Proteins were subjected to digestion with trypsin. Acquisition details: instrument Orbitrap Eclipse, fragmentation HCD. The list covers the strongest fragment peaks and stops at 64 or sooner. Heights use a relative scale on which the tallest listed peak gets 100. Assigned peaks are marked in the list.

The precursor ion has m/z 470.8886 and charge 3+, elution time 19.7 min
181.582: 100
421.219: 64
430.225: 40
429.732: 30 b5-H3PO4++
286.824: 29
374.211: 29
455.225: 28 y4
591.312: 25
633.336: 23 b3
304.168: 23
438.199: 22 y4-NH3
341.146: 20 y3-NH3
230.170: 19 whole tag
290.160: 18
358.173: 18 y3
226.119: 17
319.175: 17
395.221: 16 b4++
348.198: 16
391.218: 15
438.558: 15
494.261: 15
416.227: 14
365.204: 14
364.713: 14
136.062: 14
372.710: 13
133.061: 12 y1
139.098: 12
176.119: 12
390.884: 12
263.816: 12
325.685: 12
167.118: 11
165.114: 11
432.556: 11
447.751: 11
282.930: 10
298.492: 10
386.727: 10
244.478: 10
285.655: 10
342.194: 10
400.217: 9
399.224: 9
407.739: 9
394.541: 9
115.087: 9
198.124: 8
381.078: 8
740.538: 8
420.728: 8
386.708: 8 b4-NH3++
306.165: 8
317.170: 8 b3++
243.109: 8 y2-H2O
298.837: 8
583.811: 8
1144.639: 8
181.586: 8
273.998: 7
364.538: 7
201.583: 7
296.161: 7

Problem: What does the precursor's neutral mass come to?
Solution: 1409.644 Da, which is the difference m/z − 1.00728 multiplied by 3.

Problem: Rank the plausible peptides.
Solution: (tmt)-C(cam)SRRS(ph)PPQN, confident, 99%

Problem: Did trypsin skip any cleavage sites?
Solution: 2: after R3 and R4.

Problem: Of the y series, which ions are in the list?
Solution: y1, y3 and y4.

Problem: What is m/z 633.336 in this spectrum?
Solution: m/z 633.336, ion b3, the first 3 residues (CSR), charge 1+.